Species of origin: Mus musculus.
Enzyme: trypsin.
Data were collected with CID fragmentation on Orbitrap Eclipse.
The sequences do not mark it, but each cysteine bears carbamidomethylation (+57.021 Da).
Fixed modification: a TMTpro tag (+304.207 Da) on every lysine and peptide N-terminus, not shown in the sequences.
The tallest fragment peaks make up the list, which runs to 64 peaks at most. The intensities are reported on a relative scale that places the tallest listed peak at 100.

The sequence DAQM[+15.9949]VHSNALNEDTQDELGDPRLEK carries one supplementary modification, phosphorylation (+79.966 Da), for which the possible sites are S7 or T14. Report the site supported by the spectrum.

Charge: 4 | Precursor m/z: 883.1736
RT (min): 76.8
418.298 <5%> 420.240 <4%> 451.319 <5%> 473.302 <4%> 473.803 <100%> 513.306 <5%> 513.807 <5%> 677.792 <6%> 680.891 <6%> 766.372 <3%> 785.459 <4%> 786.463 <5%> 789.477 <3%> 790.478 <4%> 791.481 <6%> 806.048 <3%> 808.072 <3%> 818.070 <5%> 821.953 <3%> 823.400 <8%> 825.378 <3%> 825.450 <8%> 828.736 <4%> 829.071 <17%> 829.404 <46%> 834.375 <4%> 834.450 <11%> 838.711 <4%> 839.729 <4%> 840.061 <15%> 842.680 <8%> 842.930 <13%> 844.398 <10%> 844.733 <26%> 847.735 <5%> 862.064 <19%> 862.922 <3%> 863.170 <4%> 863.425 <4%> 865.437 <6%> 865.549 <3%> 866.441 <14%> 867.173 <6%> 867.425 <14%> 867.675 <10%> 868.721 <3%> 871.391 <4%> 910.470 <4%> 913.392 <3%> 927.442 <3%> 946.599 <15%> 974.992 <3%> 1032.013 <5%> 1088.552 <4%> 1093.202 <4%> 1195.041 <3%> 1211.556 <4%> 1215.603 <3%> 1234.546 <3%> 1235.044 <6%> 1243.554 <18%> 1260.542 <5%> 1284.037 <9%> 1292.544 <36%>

Modification at S7 explains b9++ at 677.792, y15++ at 1032.013 and y16++ at 1088.552; modification at T14 does not. The modification is on S7: DAQM[+15.9949]VHS[+79.9663]NALNEDTQDELGDPRLEK.

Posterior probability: 99%
Peaks accounted for: 420.240 = b1; 451.319 = y1; 473.803 = y5++; 677.792 = b9++; 680.891 = y9++; 766.372 = b4; 865.437 = b5; 867.173 = parent-CH4SO++++; 867.425 = parent-CH4SO++++ isotope; 867.675 = parent-CH4SO++++ 2nd isotope; 910.470 = y13++; 913.392 = b13++; 946.599 = y5; 974.992 = y14++; 1032.013 = y15++; 1088.552 = y16++; 1215.603 = y19-H3PO4++; 1243.554 = b20-H3PO4++; 1284.037 = b20-NH3++; 1292.544 = b20++